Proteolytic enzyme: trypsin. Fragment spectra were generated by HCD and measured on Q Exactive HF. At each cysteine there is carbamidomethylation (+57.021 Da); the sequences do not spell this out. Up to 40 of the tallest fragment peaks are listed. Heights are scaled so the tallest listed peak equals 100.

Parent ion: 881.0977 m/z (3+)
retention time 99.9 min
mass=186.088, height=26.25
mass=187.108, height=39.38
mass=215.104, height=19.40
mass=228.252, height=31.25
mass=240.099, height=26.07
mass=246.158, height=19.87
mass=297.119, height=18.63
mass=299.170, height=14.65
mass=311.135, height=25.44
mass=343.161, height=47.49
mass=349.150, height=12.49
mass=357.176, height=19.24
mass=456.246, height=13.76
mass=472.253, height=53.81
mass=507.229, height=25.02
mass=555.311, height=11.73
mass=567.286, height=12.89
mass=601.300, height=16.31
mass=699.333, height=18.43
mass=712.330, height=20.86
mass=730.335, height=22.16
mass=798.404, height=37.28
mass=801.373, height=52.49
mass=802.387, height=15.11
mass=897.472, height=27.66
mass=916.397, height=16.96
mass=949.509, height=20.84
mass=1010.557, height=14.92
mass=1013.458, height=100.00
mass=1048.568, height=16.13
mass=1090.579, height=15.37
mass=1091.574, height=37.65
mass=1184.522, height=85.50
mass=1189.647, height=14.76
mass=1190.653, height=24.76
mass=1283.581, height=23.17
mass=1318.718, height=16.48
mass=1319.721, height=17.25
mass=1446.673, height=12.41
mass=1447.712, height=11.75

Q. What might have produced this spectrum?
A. DVQLDQVVLGQYVGNPDAEEPEAR
P(correct): 99%

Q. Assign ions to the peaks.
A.
int. GQ 186.088
a2 187.108
b2 215.104
y2 246.158
int. LGQ 299.170
b3 343.161
int. GQY 349.150
int. QLD 357.176
b4 456.246
y4 472.253
y9^2 507.229
y5 601.300
b6 699.333
y6-H2O 712.330
y6 730.335
b7 798.404
y7 801.373
b8 897.472
y8 916.397
b9 1010.557
y9 1013.458
y11 1184.522
y12 1283.581
y13 1446.673